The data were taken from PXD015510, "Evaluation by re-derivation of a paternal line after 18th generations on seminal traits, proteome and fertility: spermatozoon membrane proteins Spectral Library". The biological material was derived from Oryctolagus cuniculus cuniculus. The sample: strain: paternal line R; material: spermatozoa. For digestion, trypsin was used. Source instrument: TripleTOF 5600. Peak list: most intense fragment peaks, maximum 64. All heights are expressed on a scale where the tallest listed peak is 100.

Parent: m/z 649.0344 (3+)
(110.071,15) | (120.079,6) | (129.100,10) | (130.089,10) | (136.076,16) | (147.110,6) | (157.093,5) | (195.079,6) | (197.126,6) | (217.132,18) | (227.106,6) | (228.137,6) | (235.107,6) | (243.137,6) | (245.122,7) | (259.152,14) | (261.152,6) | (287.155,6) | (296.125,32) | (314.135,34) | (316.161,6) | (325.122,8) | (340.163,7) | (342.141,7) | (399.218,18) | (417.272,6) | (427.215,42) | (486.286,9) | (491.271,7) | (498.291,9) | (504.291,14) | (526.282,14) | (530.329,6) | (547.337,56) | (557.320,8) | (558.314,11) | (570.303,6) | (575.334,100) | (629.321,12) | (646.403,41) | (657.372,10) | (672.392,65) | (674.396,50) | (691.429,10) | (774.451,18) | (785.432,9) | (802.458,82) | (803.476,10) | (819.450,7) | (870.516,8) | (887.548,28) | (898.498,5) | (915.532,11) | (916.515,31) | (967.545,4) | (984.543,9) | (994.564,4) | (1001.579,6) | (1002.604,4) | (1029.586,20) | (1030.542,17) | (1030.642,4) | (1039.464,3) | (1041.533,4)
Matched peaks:
147.11  y1
672.39  y6
819.45  y7
916.52  y8
1030.54  y9
504.29  b4
575.33  b5
674.40  b6
802.46  b7
915.53  b8
1029.59  b9
129.10  y1-18
287.16  b2-17
486.29  b4-18
557.32  b5-18
558.31  b5-17
657.37  b6-17
785.43  b7-17
898.50  b8-17
547.34  a5
646.40  a6
887.55  a8
296.13  PSE-18 internal
314.14  PSE internal
427.22  PSEL internal
526.28  PSELV internal
120.08  imm(F)
Peptide: RFLSAVQLNPFPSELVK
Conf.: near certain
Competing matches: none
Modified residues: none | Molecular formula: C91H145N23O24 | Calculated mass: 1944.0833 Da | Precursor error: -1.0 ppm | Intensity explained: 70% | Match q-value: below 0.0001 | From protein: Prominin 2 (PROM2, G1SMB9) | Location: 69-85